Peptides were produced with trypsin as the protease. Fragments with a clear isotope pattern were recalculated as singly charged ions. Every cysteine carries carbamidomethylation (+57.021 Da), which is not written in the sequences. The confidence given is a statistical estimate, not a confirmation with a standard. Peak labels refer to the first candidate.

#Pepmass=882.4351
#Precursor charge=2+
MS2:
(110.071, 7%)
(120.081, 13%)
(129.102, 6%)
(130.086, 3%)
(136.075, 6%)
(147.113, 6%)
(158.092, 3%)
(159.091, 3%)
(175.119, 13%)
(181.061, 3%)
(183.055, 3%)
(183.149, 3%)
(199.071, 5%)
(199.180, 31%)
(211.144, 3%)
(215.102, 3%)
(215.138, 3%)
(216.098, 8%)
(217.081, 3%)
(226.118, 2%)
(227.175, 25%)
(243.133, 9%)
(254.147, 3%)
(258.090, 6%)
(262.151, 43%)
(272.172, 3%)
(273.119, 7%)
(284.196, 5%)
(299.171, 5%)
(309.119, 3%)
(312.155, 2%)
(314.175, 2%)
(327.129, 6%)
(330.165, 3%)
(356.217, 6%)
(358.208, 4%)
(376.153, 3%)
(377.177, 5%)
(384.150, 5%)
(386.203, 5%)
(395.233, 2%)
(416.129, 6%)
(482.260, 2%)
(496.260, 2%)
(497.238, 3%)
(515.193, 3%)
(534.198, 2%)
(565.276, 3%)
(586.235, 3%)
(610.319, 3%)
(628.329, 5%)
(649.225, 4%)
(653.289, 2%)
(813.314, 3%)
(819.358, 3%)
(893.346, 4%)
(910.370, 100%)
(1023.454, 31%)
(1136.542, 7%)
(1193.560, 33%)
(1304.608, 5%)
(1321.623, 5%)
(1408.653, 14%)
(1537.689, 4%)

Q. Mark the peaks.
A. 175.119 (y1 +R); 262.151 (y2 +S); 377.177 (y3 +D); 653.289 (y5 +FE); 813.314 (y6 +C); 910.370 (y7 +P); 1023.454 (y8 +I); 1136.542 (y9 +I); 1193.560 (y10 +G); 1321.623 (y11 +Q); 1408.653 (y12 +S); 1537.689 (y13 +E); 227.175 (b2 +LL); 356.217 (b3 +E); 628.329 (b6 +SQG); 158.092 (y1-NH3); 893.346 (y7-NH3); 610.319 (b6-H2O); 199.180 (a2); 183.149 (int(IP-CO)); 199.071 (int(ES-H2O)); 211.144 (int(IP)); 215.138 (int(LE-CO)); 216.098 (int(SQ)); 217.081 (int(ES)); 243.133 (int(LE)); 258.090 (int(PC)); 273.119 (int(SQG)); 284.196 (int(GII)); 299.171 (int(QGI)); 312.155 (int(LES-H2O)); 330.165 (int(LES)); 386.203 (int(SQGI)); 534.198 (int(PCFE)); 649.225 (int(PCFED)); 120.081 (Imm-F)

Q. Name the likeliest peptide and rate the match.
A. LLESQGIIPCFEDSR (confidence 99%)